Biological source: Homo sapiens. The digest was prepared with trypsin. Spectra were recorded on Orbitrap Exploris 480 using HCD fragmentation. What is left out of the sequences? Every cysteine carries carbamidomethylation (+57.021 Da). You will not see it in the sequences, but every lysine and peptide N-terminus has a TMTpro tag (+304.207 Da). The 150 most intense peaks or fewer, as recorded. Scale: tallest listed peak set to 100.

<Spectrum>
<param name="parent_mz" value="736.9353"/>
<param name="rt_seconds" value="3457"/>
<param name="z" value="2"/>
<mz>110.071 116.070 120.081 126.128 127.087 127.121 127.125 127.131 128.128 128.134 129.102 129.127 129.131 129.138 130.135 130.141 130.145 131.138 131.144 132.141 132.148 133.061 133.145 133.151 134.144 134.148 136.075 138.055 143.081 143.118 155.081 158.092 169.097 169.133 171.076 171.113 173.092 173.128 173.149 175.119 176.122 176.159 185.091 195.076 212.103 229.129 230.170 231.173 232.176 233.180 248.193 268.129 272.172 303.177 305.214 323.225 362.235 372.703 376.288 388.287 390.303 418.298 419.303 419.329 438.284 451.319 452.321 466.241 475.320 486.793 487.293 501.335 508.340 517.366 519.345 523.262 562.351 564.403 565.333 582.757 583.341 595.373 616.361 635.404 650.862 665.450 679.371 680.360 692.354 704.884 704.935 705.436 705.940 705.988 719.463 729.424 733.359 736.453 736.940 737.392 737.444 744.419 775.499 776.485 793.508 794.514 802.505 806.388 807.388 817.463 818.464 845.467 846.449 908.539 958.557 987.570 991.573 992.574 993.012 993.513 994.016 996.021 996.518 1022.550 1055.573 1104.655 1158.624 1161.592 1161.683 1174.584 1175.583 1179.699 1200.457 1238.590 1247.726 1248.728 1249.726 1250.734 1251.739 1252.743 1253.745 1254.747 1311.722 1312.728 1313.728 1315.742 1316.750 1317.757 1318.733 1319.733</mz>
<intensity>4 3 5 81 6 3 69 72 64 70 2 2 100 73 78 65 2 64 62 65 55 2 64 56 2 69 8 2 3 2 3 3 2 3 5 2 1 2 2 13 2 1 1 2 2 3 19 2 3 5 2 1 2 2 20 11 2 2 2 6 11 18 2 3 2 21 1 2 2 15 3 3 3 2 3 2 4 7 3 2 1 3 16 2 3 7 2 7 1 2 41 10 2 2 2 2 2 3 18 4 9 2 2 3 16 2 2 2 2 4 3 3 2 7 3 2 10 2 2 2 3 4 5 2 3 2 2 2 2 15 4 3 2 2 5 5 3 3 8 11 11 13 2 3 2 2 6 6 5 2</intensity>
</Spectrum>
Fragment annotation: reporter (129.131); reporter (126.128); reporter (130.135); reporter (129.138); reporter (127.131); reporter (128.134); reporter (134.148); reporter (127.125); reporter (130.141); reporter (132.141); reporter (131.138); reporter (128.128); reporter (133.145); reporter (131.144); reporter (133.151); reporter (132.148); p-64^2+ (704.935); y1 (451.319); whole tag (305.214); b1 (418.298); b3-64 (616.361); y4 (793.508); a1 (390.303); y6-64 (991.573); p-64^2+ isotope (705.436); b3 (680.360); y2 (564.403); y3 (665.450); y5 (908.539); y6 (1055.573); b6-64 (958.557); b2-64 (501.335); b2 (565.333); y4-17 (776.485); reporter (127.121); b5-64 (845.467); y4 isotope (794.514); b4-64 (744.419); b6 (1022.550); y4-18 (775.499); y6-64 isotope (992.574); reporter (130.145); reporter (129.127); b1 isotope (419.303); reporter (134.144); p-64^2+ 2nd isotope (705.940); y1 isotope (452.321)
Match: IM(ox)DQTLK, probability 0.99
Mods: oxidation on M2
Molecular formula: C52[13C]14H115N11[15N]4O19S
Theoretical neutral mass: 1471.8565 Da
Mass error: -0.3 ppm
Explained intensity: 77%
Backbone bonds with an ion: 6 of 6